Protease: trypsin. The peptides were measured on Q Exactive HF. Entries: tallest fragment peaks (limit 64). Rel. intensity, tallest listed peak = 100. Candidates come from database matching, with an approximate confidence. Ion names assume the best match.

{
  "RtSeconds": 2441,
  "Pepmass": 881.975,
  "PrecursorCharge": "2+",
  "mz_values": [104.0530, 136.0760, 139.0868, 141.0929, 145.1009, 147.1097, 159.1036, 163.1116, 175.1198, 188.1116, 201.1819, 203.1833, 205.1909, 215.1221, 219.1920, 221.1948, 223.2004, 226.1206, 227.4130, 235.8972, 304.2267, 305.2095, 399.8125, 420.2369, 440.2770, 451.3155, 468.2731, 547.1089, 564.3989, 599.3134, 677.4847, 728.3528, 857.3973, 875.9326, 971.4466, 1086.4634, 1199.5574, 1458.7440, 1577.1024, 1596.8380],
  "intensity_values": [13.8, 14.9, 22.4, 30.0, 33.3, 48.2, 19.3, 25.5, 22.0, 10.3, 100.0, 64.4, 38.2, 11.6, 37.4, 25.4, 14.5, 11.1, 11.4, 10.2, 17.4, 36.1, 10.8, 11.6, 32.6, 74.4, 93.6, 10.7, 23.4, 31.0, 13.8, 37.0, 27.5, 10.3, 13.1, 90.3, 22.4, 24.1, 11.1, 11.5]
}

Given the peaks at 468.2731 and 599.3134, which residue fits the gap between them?
With a residue mass of 131.0405, methionine (M) matches the gap of 131.0403.

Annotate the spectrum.
451.3155: y1 +K[iTRAQ8plex]
564.3989: y2 +L
677.4847: y3 +L
468.2731: b1 +[iTRAQ8plex]-Y
599.3134: b2 +M
728.3528: b3 +E
857.3973: b4 +E
971.4466: b5 +N
1086.4634: b6 +D
1199.5574: b7 +L
440.2770: a1
104.0530: immonium M
136.0760: immonium Y
305.2095: cleaved tag

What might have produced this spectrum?
* [iTRAQ8plex]-YMEENDLLK[iTRAQ8plex], 0.99

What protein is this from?
B-cell receptor-associated protein (BCAP31, A0A452EDE0), residues 150 to 158 (other genes whose proteins hold it: 1).

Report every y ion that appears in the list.
y1, y2 and y3.

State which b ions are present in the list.
b1, b2, b3, b4, b5, b6 and b7.

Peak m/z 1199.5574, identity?
The peak at m/z 1199.5574 is b7: the first 7 residues (YMEENDL), charge 1+.